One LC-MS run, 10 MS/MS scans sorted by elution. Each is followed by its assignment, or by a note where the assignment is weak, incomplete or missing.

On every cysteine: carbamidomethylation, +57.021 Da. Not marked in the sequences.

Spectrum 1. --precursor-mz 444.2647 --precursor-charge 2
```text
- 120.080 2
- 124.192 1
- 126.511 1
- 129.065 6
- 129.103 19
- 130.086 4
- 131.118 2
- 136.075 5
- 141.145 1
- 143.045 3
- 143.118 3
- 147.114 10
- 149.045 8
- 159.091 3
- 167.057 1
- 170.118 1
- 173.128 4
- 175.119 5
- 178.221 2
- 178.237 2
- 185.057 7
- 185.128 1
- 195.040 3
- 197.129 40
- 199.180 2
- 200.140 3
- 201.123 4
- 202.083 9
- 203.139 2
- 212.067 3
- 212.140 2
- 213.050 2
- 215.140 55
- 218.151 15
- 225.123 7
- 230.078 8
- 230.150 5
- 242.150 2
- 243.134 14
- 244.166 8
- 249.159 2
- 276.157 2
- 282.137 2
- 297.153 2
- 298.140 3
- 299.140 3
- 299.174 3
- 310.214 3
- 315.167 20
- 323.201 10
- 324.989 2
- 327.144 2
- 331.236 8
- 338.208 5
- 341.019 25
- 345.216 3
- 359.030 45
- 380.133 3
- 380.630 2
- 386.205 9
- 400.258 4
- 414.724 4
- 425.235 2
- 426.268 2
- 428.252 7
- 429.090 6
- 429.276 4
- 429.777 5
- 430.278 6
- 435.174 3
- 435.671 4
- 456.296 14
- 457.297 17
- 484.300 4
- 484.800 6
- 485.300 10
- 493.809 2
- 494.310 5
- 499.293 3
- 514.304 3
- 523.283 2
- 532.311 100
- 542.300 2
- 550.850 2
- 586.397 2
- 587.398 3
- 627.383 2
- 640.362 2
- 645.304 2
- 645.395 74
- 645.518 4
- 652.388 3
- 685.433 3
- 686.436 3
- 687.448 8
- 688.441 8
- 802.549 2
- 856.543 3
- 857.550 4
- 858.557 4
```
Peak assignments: 147.114 is y1 +K; 218.151 is y2 +A; 331.236 is y3 +L; 532.311 is y5 +SN; 645.395 is y6 +I; 323.201 is y6(2+); 243.134 is b2 +EI; 129.103 is y1-18; 130.086 is y1-17; 200.140 is y2-18; 201.123 is y2-17; 428.252 is y4-17; 514.304 is y5-18; 627.383 is y6-18; 225.123 is b2-18; 338.208 is b3-18; 215.140 is a2; 185.128 is internal-LA; 202.083 is internal-SN; 299.174 is internal-NLA; 315.167 is internal-ISN; 386.205 is internal-SNLA
Potential peptides:
1. EIISNLAK, 0.75

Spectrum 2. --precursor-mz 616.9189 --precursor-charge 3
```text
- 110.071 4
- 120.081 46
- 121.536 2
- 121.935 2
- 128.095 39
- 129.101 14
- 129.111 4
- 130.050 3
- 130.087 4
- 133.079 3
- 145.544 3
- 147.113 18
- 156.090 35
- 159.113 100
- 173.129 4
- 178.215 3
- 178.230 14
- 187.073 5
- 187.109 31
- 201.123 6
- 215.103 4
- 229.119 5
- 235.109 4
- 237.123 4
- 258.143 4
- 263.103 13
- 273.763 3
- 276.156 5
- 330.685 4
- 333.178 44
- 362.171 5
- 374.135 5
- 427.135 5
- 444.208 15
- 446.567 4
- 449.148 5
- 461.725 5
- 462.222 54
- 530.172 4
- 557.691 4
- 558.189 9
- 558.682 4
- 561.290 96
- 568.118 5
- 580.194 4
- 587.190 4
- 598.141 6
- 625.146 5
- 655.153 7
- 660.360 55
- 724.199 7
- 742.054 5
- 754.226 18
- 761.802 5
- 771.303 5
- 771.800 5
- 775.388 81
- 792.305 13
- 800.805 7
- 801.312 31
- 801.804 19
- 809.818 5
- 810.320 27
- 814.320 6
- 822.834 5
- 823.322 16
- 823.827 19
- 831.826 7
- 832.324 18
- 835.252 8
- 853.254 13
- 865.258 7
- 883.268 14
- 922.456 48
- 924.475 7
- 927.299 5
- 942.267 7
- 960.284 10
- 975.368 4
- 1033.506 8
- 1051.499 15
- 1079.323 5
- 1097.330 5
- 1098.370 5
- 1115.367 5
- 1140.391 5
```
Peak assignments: 147.113 is y1 +K; 276.156 is y2 +E; 333.178 is y3 +G; 462.222 is y4 +E; 561.290 is y5 +V; 660.360 is y6 +V; 330.685 is y6(2+); 775.388 is y7 +D; 922.456 is y8 +F; 1051.499 is y9 +E; 831.826 is y15(2+); 187.109 is b2 +SV; 598.141 is b6; 927.299 is b9 +TVE; 129.101 is y1-18; 130.087 is y1-17; 258.143 is y2-18; 444.208 is y4-18; 159.113 is a2; 173.129 is internal-TV-28; 187.073 is internal-GE; 201.123 is internal-TV; 215.103 is internal-DV; 229.119 is internal-VE; 235.109 is internal-FD-28; 263.103 is internal-FD; 362.171 is internal-FDV; 120.081 is imm F
Potential peptides:
1. SVGDGETVEFDVVEGEK, carrying an iron(III) ion in place of three protons (+52.911 Da) at an undetermined site, 0.90

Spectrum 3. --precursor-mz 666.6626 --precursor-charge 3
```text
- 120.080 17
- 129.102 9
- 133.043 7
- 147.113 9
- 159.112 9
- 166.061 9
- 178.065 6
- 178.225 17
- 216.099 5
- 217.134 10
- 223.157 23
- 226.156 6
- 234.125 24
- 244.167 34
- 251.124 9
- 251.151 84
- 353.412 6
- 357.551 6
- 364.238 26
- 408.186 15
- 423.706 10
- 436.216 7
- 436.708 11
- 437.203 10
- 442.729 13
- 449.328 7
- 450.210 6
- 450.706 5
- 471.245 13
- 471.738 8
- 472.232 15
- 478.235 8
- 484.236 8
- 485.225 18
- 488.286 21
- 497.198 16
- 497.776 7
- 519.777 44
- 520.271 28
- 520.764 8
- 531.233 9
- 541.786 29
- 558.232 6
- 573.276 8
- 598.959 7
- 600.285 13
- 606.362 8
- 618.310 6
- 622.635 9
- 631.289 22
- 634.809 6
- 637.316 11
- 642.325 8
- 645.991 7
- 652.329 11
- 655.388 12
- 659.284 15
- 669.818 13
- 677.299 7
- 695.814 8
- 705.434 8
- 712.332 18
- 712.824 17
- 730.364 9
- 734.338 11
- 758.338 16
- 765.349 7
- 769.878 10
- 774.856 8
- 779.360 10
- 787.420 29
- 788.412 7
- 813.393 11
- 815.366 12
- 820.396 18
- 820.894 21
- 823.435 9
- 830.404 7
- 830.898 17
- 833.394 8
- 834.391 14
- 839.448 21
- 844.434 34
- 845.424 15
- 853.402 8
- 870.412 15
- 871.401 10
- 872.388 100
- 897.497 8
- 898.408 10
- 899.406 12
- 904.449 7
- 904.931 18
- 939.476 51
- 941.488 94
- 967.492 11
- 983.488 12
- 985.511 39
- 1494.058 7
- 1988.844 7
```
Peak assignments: 147.113 is y1 +K; 244.167 is y2 +P; 488.286 is y4 +PF; 787.420 is y7 +GNQ; 985.511 is y9 +PT; 541.786 is y10(2+) +P; 251.151 is b2 +LH; 364.238 is b3 +I; 659.284 is b5 +IE(+52.91); 758.338 is b6 +V; 815.366 is b7 +G; 408.186 is b7(2+); 129.102 is y1-18; 226.156 is y2-18; 436.216 is y8-17(2+); 967.492 is y9-18; 898.408 is b8-18; 223.157 is a2; 120.080 is imm F; 899.406 is b8-18 iso1
Potential peptides:
1. LHIIEVGTPPTGNQPFPK plus an iron(III) ion in place of three protons (+52.911 Da), site not determined, 0.90

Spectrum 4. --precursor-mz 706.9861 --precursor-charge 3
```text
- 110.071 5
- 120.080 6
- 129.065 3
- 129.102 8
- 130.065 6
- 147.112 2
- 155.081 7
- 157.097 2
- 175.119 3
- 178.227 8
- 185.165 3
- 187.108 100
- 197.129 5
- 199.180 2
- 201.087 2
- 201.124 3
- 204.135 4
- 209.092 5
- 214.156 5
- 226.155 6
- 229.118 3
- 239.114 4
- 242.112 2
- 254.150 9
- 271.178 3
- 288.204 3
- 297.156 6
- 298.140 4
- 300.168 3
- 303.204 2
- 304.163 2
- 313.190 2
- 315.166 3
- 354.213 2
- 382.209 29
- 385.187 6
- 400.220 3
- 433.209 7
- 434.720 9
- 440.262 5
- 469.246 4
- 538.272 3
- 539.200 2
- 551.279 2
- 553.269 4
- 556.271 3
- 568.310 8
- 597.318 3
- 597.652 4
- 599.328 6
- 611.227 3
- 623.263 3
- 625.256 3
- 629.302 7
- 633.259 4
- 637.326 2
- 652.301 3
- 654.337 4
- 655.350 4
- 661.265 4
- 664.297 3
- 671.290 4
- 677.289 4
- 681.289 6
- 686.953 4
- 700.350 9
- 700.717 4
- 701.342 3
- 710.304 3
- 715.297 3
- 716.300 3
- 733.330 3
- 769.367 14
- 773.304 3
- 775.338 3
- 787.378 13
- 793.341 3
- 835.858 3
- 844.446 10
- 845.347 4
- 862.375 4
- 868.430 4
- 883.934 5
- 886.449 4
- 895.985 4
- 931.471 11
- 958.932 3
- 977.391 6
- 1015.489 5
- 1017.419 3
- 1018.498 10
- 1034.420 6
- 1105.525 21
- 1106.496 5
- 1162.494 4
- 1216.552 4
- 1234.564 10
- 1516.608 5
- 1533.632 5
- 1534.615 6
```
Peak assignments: 187.108 is y2 +PA; 315.166 is y3 +Q; 568.310 is y6 +PGV; 655.350 is y7 +S; 157.097 is b2 +VG; 304.163 is b3 +F; 433.209 is b4 +E; 733.330 is b6 +WN; 862.375 is b7 +E; 977.391 is b8 +D; 1034.420 is b9 +G; 1162.494 is b11 +AG; 297.156 is y3-18; 298.140 is y3-17; 551.279 is y6-17; 637.326 is y7-18; 716.300 is b6-17; 845.347 is b7-17; 1533.632 is b15-18; 1534.615 is b15-17; 129.102 is a2; 242.112 is internal-SPG; 254.150 is internal-PGV; 382.209 is internal-PGVQ; 120.080 is imm F
Potential peptides:
1. VGFEWNEDGAGTNSSPGVQPA, 0.99
Calculated monoisotopic mass: 2117.9290 Da | Explained intensity: 40% | Bonds covered: 12 of 20 | Specificity: one end was not made by the enzyme | Residues whose order the peaks leave open: V1-G2, W5-N6, A10-G11, T12-S14, P16-V18, P20-A21

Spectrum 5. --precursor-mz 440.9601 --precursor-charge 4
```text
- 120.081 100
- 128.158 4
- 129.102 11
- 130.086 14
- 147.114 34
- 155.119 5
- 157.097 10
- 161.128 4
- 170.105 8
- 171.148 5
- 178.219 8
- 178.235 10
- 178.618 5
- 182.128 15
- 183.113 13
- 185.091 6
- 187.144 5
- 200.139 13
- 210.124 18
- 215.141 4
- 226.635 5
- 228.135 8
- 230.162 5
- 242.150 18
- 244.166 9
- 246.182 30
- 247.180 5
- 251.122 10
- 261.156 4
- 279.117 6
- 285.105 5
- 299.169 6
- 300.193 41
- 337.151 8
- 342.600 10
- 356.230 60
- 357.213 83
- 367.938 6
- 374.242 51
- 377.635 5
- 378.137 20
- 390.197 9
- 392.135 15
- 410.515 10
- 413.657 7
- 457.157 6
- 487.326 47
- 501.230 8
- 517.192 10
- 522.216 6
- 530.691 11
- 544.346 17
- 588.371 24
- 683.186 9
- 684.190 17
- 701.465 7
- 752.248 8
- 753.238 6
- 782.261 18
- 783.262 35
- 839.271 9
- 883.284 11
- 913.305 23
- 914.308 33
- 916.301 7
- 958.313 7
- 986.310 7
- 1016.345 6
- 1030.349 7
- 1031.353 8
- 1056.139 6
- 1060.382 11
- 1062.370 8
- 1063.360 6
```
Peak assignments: 147.114 is y1 +K; 246.182 is y2 +V; 374.242 is y3 +Q; 487.326 is y4 +I; 244.166 is y4(2+); 588.371 is y5 +T; 701.465 is y6 +L; 185.091 is b2 +SP; 501.230 is b5 +TSQ; 683.186 is b6 +E(+52.91); 782.261 is b7 +V; 913.305 is b8 +M; 1060.382 is b9 +F; 129.102 is y1-18; 130.086 is y1-17; 356.230 is y3-18; 357.213 is y3-17; 157.097 is a2; 187.144 is internal-LT-28; 200.139 is internal-QV-28; 215.141 is internal-LT; 228.135 is internal-QV; 242.150 is internal-IQ; 251.122 is internal-MF-28; 279.117 is internal-MF; 120.081 is imm F
Potential peptides:
1. SPTSQEVMFLTIQVK, carrying an iron(III) ion in place of three protons (+52.911 Da) at an undetermined site, 0.90

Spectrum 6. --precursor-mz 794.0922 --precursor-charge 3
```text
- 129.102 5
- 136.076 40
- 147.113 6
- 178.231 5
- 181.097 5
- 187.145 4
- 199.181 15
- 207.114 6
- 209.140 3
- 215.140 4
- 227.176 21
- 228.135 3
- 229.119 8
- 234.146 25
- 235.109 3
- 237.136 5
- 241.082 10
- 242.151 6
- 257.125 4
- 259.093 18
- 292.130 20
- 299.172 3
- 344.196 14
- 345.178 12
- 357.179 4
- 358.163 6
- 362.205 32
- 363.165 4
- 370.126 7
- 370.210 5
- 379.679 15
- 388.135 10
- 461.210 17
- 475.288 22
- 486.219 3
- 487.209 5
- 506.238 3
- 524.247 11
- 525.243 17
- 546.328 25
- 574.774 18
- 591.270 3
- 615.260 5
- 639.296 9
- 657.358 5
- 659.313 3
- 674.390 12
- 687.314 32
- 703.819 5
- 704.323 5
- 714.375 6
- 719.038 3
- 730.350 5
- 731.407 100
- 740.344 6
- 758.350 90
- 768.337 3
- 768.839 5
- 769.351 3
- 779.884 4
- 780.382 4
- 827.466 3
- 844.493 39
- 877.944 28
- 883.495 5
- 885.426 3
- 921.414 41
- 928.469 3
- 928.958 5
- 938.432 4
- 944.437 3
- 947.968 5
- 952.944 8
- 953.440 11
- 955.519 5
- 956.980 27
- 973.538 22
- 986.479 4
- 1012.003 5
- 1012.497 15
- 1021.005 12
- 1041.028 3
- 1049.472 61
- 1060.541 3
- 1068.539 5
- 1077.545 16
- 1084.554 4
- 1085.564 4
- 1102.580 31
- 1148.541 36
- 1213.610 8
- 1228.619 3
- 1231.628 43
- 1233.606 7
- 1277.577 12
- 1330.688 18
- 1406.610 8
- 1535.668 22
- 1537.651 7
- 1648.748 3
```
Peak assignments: 147.113 is y1 +K; 883.495 is y8; 1228.619 is y11 +TED; 779.884 is y14(2+) +AQM; 877.944 is y16(2+) +PV; 928.469 is y17(2+) +T; 956.980 is y18(2+) +G; 1021.005 is y19(2+) +Q; 1077.545 is y20(2+) +L; 227.176 is b2 +IL; 129.102 is y1-18; 947.968 is y18-18(2+); 1012.003 is y19-18(2+); 1012.497 is y19-17(2+); 1068.539 is y20-18(2+); 199.181 is a2; 780.382 is y14(2+) iso1
Potential peptides:
1. ILLQGTPVAQMTEDAID(-18.01)GERLK, 0.15
2. ILLQGTPVAQMTEDAIDGE(-18.01)RLK, 0.15

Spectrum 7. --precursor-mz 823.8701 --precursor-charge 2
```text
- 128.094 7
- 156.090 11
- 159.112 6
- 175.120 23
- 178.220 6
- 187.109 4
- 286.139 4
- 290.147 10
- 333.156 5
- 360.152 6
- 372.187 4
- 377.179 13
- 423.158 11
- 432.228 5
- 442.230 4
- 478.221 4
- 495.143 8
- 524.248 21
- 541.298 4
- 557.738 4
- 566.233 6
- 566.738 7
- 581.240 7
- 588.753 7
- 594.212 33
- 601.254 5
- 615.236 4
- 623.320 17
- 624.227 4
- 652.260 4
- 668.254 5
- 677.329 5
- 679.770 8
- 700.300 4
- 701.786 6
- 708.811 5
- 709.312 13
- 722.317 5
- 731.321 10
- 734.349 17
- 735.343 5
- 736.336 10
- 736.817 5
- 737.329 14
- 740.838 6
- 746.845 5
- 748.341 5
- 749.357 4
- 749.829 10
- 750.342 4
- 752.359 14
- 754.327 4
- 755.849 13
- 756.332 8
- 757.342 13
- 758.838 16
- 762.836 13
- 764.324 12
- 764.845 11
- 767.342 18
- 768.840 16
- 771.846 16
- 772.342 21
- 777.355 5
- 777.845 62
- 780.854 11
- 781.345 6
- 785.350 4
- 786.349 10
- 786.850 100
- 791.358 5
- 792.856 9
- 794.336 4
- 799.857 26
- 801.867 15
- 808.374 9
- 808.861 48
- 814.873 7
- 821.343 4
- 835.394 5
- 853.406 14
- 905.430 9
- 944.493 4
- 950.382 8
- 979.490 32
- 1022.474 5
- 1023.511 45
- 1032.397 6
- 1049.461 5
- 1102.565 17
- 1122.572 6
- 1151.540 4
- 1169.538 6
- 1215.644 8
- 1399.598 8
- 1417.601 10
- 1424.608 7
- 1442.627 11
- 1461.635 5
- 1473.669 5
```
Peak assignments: 175.120 is y1 +R; 290.147 is y2 +D; 377.179 is y3 +S; 524.248 is y4 +F; 623.320 is y5 +V; 752.359 is y6 +E; 853.406 is y7 +T; 1023.511 is y9 +GI; 1122.572 is y10 +V; 187.109 is b2 +SV; 624.227 is b6; 794.336 is b8 +GI; 360.152 is y3-17; 734.349 is y6-18; 735.343 is y6-17; 835.394 is y7-18; 1442.627 is y13-18; 771.846 is y14-17(2+); 159.112 is a2; 814.873 is p-18(2+); 772.342 is y14-17(2+) iso1
Potential peptides:
1. SVLGDVGITEVFSDR + an iron(III) ion in place of three protons (+52.911 Da) (site open), 0.90

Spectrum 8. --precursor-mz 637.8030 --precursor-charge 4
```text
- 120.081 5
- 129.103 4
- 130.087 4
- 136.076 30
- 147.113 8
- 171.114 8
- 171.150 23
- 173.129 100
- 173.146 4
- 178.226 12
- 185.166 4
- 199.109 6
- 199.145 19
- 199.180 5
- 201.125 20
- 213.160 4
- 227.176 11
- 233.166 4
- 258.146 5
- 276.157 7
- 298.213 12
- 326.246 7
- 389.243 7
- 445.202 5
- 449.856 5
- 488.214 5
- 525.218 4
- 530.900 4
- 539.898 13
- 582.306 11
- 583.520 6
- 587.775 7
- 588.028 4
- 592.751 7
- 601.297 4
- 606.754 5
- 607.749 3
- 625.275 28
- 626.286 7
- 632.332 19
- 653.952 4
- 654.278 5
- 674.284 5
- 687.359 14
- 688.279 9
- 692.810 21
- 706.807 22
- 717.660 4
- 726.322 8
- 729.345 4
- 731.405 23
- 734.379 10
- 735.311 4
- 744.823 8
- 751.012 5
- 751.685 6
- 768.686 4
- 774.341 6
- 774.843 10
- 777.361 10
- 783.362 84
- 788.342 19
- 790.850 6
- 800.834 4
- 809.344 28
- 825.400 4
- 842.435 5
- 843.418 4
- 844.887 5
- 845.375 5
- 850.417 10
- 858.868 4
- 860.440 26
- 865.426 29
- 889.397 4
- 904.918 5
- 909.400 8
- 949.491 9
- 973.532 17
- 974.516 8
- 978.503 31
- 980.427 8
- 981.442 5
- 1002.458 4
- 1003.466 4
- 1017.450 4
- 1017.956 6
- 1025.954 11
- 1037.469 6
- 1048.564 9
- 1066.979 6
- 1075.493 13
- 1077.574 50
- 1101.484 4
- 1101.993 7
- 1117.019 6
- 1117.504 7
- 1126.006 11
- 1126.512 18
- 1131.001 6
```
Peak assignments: no assignments
Potential peptides: not identified

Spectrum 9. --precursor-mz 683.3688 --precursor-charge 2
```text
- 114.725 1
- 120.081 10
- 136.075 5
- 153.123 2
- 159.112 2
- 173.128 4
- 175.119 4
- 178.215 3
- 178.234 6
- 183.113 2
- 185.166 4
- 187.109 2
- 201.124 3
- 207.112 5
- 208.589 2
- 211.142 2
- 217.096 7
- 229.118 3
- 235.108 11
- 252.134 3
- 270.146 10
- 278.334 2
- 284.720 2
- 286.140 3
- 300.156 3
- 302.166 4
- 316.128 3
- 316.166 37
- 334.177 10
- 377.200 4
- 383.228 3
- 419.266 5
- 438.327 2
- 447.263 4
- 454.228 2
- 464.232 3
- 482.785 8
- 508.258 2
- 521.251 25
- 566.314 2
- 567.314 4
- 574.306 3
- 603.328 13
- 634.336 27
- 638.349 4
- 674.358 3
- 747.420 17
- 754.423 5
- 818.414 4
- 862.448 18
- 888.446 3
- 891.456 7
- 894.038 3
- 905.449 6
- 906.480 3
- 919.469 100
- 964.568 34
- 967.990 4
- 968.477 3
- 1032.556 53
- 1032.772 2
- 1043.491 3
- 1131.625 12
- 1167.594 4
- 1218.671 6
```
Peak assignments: 175.119 is y1 +R; 377.200 is y3 +AM; 464.232 is y4 +S; 521.251 is y5 +G; 634.336 is y6 +L; 747.420 is y7 +I; 862.448 is y8 +D; 919.469 is y9 +G; 1032.556 is y10 +L; 1131.625 is y11 +V; 566.314 is y11(2+); 235.108 is b2 +FS; 334.177 is b3 +V; 447.263 is b4 +L; 217.096 is b2-18; 316.166 is b3-18; 207.112 is a2; 419.266 is a4; 674.358 is p-18(2+); 159.112 is internal-SV-28; 187.109 is internal-SV; 201.124 is internal-DI-28; 229.118 is internal-DI; 286.140 is internal-LGD; 120.081 is imm F
Potential peptides:
1. FSVLGDILGSAMR, 0.99
Calculated monoisotopic mass: 1364.7122 Da | Explained intensity: 67% | Bonds covered: 10 of 12 | Specificity: one end was not made by the enzyme | Residues whose order the peaks leave open: F1-S2, A11-M12

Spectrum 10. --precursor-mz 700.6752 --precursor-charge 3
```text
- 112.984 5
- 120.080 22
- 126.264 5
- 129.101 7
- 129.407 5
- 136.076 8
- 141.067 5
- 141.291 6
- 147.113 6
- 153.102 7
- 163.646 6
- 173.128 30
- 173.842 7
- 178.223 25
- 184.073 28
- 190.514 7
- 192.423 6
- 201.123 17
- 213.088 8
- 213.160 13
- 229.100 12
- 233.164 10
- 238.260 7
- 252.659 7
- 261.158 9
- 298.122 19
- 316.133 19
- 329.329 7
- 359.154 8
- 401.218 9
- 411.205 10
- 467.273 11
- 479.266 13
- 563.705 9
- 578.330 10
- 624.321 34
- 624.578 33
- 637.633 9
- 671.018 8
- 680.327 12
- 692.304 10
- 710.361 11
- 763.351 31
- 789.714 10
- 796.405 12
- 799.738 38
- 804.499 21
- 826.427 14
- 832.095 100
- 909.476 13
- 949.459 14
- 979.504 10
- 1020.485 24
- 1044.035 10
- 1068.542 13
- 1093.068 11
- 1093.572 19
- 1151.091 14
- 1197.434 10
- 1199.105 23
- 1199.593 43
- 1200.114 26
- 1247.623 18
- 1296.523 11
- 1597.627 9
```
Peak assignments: 147.113 is y1 +K; 261.158 is y2 +N; 479.266 is y4 +FA; 578.330 is y5 +V; 804.499 is y7 +LL; 563.705 is b9(2+); 1197.434 is b10 +A; 1296.523 is b11 +V; 129.101 is y1-18; 120.080 is imm F
Potential peptides:
1. MLAEDELRDAVLLVFANK + an iron(III) ion in place of three protons (+52.911 Da) (site open), 0.40

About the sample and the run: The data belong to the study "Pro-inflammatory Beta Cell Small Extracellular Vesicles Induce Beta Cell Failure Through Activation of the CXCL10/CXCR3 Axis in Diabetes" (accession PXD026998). The sample material stems from Mus musculus. The study examines how small extracellular vesicles released by pancreatic beta cells exposed to pro-inflammatory cytokines affect beta-cell function and islet inflammation. Proteomics compared small EVs from cytokine-treated and untreated MIN6 mouse beta cells. Pelleted small EVs lysed in 2% SDS, BCA quantified, trypsin digested overnight; nanoLC-MS/MS on Orbitrap Fusion Lumos in data-dependent mode; MaxQuant/Andromeda search against mouse SwissProt, label-free with match between runs. Experimental condition: strain: MIN6; material: small extracellular vesicles from beta cells; treatment: pro-inflammatory cytokines. Peptides were produced with trypsin as the protease. Acquisition details: instrument Orbitrap Fusion Lumos, fragmentation HCD.